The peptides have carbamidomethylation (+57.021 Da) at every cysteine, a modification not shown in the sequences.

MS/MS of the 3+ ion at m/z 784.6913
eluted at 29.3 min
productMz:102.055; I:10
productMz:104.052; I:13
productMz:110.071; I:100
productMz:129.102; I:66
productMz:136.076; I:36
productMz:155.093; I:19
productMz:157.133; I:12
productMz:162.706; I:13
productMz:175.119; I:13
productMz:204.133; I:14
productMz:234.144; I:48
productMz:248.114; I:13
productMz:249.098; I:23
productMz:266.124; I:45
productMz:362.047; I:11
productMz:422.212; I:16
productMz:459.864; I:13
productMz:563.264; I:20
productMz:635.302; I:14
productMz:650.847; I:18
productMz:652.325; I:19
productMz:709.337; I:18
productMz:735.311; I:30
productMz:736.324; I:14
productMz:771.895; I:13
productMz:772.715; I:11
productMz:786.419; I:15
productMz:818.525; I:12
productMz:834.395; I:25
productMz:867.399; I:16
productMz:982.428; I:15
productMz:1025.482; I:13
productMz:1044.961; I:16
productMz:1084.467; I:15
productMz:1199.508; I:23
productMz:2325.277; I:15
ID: HQGVMVGMGQKDSYVGDEAQ[+0.9840]SK (0.95)
PTMs: deamidation on Q20; Formula: C97H154N28O36S2; Monoisotopic mass: 2351.0522 Da; Mass error: -0.1 ppm; Backbone bonds with an ion: 11 of 21
Ions assigned: 234.14 -> y2+, 563.26 -> y5+, 735.31 -> y7+, 834.40 -> y8+, 1084.47 -> y10+, 1199.51 -> y11+, 266.12 -> b2+, 422.21 -> b4+, 652.33 -> b6+, 709.34 -> b7+, 1025.48 -> b10+, 129.10 -> y1-H2O+, 248.11 -> b2-H2O+, 249.10 -> b2-NH3+, 635.30 -> b6-NH3+, 102.06 -> immonium E, 104.05 -> immonium M, 110.07 -> immonium H, 136.08 -> immonium Y

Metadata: The sample derives from Homo sapiens. Protein reduced with 5 mM TCEP, alkylated with 50 mM iodoacetamide, trypsin digested (1:50, 16 h, 37 °C), C18 desalted, resuspended in 2% acetonitrile/0.1% formic acid; LC-MS/MS on Orbitrap Exploris 240. Digestion enzyme: trypsin. Data were collected with HCD fragmentation on Orbitrap Exploris 240.